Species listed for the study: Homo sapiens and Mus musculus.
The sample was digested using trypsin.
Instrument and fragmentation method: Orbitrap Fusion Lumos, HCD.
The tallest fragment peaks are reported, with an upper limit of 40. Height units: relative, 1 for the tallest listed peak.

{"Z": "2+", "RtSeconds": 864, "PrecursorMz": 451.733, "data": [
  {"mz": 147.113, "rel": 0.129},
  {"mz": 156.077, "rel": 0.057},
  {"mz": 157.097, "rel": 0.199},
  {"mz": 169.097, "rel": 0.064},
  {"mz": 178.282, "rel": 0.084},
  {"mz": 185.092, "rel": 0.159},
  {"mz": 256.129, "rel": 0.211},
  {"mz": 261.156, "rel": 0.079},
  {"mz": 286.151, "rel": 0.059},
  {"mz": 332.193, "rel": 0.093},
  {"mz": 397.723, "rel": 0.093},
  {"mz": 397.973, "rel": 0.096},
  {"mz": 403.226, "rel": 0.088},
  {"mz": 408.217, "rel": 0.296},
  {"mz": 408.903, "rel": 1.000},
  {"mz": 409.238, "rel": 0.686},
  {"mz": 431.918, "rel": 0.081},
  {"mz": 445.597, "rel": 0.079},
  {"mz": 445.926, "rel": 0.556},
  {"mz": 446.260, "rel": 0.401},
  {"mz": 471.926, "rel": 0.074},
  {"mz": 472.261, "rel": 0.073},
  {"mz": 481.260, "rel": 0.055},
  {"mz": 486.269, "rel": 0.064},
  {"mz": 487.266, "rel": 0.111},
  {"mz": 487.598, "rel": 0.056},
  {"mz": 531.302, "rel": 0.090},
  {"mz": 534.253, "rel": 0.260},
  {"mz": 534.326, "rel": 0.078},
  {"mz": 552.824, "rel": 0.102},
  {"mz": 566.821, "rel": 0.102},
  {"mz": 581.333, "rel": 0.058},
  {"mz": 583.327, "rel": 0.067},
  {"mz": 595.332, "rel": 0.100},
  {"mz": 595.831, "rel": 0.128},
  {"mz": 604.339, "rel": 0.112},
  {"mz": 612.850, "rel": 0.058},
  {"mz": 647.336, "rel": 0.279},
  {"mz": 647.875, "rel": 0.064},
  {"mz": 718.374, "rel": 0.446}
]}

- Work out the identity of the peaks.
  m/z 147.113: y1
m/z 261.156: y2
m/z 332.193: y3
m/z 534.253: y5
m/z 647.336: y6
m/z 718.374: y7
m/z 408.217: y8^2
m/z 185.092: b2
m/z 256.129: b3
m/z 157.097: a2

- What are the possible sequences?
  SPALSDANK
Conf.: 0.99
Alternatives: none

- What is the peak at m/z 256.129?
  m/z 256.129 is b3: the first 3 residues (SPA), charge 1+.

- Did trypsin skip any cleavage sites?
  The peptide contains none.

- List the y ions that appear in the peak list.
  y1, y2, y3, y5, y6, y7 and y8.